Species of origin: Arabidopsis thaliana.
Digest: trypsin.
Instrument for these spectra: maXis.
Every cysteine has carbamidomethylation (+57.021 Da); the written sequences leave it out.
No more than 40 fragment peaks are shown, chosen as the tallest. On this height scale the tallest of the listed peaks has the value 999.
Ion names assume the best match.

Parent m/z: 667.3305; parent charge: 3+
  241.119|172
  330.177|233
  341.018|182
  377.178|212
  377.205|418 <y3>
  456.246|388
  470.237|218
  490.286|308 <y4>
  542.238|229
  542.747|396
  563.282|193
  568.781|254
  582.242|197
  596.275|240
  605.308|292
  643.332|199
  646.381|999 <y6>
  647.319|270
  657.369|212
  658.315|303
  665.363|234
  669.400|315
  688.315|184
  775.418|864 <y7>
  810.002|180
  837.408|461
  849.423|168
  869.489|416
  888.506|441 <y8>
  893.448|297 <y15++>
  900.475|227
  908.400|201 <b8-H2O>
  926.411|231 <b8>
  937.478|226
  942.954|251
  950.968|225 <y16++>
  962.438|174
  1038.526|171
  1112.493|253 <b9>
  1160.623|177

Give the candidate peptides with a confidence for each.
VDSWVHDSWLEGVITEK (prob. 99%)

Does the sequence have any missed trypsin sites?
The peptide contains none.